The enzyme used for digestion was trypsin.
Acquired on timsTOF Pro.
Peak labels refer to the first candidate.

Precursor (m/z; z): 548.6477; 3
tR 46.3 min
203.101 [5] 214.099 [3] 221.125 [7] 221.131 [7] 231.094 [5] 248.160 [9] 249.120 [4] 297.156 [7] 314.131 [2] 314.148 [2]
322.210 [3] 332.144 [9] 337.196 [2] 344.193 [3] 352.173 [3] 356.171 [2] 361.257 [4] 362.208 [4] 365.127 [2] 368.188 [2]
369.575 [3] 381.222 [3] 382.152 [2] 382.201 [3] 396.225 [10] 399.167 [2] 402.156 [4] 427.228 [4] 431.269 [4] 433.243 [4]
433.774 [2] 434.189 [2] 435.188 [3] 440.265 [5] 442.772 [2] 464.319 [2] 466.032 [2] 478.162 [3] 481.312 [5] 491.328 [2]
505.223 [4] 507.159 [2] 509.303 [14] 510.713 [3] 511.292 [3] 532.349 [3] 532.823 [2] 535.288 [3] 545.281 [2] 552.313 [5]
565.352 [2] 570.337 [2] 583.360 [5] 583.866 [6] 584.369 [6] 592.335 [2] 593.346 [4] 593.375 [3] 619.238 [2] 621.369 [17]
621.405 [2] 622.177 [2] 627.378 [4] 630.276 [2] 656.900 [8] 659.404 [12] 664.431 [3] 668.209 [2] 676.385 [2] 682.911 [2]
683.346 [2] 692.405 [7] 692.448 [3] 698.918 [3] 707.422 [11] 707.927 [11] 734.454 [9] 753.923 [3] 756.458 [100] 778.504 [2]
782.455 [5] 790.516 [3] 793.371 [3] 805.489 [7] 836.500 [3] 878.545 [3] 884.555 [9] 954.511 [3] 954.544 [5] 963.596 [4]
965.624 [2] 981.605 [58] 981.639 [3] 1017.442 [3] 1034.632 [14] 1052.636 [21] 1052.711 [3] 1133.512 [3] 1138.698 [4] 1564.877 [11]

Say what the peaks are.
y2 248.160
y6 659.404
y7 756.458
y8 884.555
y9 981.605
y10 1052.636
y11^2 583.360
y12^2 656.900
y13^2 707.422
b2 231.094
b3 332.144
y8-H2O^2 433.774
y9-H2O 963.596
y10-H2O 1034.632
y13-NH3^2 698.918
b3-H2O 314.131
a2 203.101
internal-TF-CO 221.125
internal-TF 249.120
internal-PQA 297.156
internal-TFI-H2O 344.193
internal-TFI 362.208
internal-PQAV 396.225
internal-TFIA 433.243
internal-PQAVI 509.303
internal-PKPQAV 621.369
y11^2 isotope 583.866
y11^2 2nd isotope 584.369
y13^2 isotope 707.927

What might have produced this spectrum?
  TETFIAPKPQAVITK (prob. 0.99)

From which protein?
Major histocompatibility complex class I-related gene protein-like (LOC116046343, A0A8C9X715, Sander lucioperca), residues 472 to 486.

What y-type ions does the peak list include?
y2, y6, y7, y8, y9, y10, y11, y12 and y13.

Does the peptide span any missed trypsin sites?
No missed cleavages.